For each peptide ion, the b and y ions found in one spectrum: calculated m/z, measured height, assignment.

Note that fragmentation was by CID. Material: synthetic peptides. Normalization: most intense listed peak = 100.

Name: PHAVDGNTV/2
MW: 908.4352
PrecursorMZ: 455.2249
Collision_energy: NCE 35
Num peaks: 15
219.134 11 y2
235.119 11 b2
306.156 8 b3
333.177 4 y3
390.198 2 y4
396.685 100 b8++
405.224 60 b4
406.698 11 y8++
505.225 38 y5
520.251 13 b5
577.273 9 b6
604.294 11 y6
675.331 4 y7
691.316 21 b7
792.363 21 b8

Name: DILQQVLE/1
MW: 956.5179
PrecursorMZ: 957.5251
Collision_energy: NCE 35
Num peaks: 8
342.202 2 b3
470.261 3 b4
488.271 5 y4
598.320 13 b5
616.330 5 y5
697.388 92 b6
729.414 5 y6
810.472 100 b7

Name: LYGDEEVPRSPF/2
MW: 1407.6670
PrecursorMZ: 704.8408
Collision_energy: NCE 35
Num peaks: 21
263.139 2 y2
277.155 6 b2
350.171 2 y3
449.203 3 b4
506.272 4 y4
530.259 2 b9++
566.767 3 y10++
573.775 2 b10++
578.246 4 b5
603.325 100 y5
622.301 43 b11++
648.299 4 y11++
806.357 38 b7
831.436 9 y7
903.409 1 b8
960.479 7 y8
1059.510 3 b9
1075.505 2 y9
1132.527 15 y10
1146.543 6 b10
1243.595 2 b11

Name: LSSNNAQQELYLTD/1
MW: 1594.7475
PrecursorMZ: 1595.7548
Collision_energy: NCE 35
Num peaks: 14
516.241 2 b5
587.278 3 b6
715.337 5 b7
843.396 8 b8
881.425 10 y7
972.438 18 b9
1009.484 7 y8
1085.522 40 b10
1194.564 3 y10
1248.585 100 b11
1308.607 10 y11
1361.670 99 b12
1395.639 6 y12
1462.717 52 b13

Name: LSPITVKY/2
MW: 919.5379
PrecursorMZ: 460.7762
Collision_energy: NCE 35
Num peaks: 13
182.081 5 y1
201.123 11 b2
310.176 2 y2
360.718 100 y6++
370.239 2 b7++
404.234 2 y7++
409.245 1 y3
411.260 2 b4
510.292 4 y4
611.376 4 b6
623.376 1 y5
720.429 29 y6
739.471 5 b7